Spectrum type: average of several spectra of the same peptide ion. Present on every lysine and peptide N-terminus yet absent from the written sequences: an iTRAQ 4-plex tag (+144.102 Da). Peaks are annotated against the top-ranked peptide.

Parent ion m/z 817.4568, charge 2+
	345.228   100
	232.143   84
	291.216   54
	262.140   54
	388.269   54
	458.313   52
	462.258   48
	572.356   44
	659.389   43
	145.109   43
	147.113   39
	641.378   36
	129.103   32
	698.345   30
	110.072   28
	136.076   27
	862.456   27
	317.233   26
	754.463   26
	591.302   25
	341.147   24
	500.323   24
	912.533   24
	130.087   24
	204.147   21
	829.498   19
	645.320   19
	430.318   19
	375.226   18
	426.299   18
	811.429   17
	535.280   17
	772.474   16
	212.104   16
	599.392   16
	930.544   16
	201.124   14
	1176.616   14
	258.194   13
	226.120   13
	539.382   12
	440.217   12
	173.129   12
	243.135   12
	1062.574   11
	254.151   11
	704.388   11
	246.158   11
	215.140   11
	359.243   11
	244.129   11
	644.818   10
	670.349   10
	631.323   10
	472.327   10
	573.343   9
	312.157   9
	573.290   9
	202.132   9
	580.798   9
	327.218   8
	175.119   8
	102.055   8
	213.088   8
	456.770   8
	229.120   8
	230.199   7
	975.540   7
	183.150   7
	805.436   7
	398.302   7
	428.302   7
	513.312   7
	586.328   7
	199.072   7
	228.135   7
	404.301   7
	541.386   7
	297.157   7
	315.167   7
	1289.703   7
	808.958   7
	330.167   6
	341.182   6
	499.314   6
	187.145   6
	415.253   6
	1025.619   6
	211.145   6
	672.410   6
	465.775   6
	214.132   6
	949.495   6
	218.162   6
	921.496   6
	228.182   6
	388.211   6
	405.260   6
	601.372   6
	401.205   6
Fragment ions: 145.109: tag ion, 175.119: y1, 297.157: int. ISN-H2O, 315.167: int. ISN, 327.218: y3-H2O, 345.228: y3, 458.313: y4, 572.356: y5, 641.378: y6-H2O, 659.389: y6, 754.463: y7-H2O, 772.474: y7, 808.958: precursor-NH3++, 862.456: b6, 975.540: b7, 1062.574: b8, 1176.616: b9, 1289.703: b10
Rank 1: M(+15.99)TQLIDISNLAVR (very strong, 99%)
Formula: C67[13C]3H124N19[15N]O22S
Monoisotopic mass: 1632.8991 Da
Share of listed intensity explained: 27%
Residues the ladder does not order: M1-D6, A11-V12

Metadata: The biological source of the sample is Plasmodium falciparum. Fragmentation by HCD.